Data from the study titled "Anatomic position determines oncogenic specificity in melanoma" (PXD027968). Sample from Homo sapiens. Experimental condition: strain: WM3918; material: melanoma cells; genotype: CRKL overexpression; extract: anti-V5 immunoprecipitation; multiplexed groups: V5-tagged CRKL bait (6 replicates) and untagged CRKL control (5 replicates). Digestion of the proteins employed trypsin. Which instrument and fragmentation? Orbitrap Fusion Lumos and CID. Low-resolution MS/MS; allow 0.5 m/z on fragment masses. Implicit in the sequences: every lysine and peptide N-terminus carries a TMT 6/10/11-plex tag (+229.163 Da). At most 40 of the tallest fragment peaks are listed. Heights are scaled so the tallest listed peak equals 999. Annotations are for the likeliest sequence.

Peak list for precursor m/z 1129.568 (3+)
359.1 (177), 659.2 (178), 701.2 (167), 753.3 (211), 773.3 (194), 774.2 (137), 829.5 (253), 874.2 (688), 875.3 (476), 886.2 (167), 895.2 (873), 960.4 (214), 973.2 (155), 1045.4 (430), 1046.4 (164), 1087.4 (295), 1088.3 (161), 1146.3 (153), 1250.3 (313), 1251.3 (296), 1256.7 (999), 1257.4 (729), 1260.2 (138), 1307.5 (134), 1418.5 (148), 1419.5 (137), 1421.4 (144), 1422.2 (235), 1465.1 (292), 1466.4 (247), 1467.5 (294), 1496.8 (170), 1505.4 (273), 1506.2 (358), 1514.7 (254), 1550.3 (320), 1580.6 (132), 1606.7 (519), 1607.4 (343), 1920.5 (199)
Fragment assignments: y(3) +ALR 359.1; y(7) 773.3; y(8) +T 874.2; y(9) +V 973.2; y(13) 1467.5; y(14) +L 1580.6; y(24)++ 1256.7; b(8) 1045.4; b(9) +T 1146.3; b(10) +N 1260.2; b(12) +SA 1418.5; b(13) +S 1505.4; b(13)++ 753.3; b(17)++ 960.4; b(22)++ 1257.4; b(23)++ +T 1307.5; b(25)++ +NN 1422.2; b(27)++ +SV 1514.7; b(28)++ +A 1550.3; b(29)++ +L 1606.7; y(6) or b(4) 659.2; b(26)++ or y(28)++ 1465.1; b(8) isotope 1046.4; b(12) isotope 1419.5
Best hit: QTAEESGITNSASSTLLSEYN[+0.9840]VTNNSVALR
Confidence: 40%
Not ruled out: QTAEESGITNSASSTLLSEYNVTNNSVALR isolated at M+1 (confidence 40%); QTAEESGITNSASSTLLSEYNVTNN[+0.9840]SVALR (confidence 5%); QTAEESGITNSASSTLLSEYNVTN[+0.9840]NSVALR (confidence 5%)
Source protein: Cell division cycle 5-like protein (CDC5L, Q99459)
Protein's organism: Homo sapiens